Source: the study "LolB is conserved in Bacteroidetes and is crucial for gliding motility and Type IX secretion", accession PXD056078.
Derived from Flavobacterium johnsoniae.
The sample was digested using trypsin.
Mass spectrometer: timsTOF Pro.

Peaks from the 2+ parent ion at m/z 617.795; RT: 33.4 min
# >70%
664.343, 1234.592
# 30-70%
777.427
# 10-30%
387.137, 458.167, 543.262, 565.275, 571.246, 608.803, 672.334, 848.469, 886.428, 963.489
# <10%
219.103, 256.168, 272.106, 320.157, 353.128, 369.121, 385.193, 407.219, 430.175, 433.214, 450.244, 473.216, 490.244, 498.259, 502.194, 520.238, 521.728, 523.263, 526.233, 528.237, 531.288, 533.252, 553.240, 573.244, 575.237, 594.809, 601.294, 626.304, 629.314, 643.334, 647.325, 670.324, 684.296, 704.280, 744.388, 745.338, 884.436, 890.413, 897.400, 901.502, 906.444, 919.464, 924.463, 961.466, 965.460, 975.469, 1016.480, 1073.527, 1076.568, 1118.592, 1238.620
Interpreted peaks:
450.244  y3 +QFR
565.275  y4 +D
664.343  y5 +V
777.427  y6 +I
848.469  y7 +A
963.489  y8 +D
272.106  b2 +C(+39.99)K
387.137  b3 +D
458.167  b4 +A
571.246  b5 +I
670.324  b6 +V
433.214  y3-NH3
647.325  y5-NH3
369.121  b3-H2O
553.240  b5-H2O
521.728  b9-H2O(2+)
430.175  a4
543.262  a5
608.803  prec-H2O(2+)
1234.592  prec
Putative peptide: C(+39.99)KDAIVDQFR (75%)